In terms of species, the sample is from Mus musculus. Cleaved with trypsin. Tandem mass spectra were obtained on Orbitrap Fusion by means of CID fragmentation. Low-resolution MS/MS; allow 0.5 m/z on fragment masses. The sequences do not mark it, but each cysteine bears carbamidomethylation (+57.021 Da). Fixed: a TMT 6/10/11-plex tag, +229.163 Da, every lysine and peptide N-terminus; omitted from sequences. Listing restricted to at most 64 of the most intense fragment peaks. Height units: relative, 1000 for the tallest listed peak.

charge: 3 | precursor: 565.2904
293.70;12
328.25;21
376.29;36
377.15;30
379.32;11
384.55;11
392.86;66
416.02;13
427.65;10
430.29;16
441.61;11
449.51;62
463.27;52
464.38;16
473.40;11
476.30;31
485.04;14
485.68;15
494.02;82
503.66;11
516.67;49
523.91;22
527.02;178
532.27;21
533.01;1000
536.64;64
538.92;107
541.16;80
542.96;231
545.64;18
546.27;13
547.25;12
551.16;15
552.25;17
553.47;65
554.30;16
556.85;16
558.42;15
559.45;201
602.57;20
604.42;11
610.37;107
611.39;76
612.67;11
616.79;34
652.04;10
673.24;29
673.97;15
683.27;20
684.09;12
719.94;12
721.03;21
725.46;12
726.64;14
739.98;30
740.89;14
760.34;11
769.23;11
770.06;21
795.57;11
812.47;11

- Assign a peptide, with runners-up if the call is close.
  LSRS(ph)ESDFSK, probability 0.90; else LS(ph)RSESDFSK, probability 0.05
Localization is not certain.

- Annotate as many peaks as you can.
  328.25 -> b4-98^2, 376.29 -> y1, 392.86 -> b5-98^2, 463.27 -> y2, 464.38 -> y2 isotope, 494.02 -> b7-98^2, 533.01 -> precursor-98^3, 542.96 -> b7^2, 559.45 -> precursor-18^3, 610.37 -> y3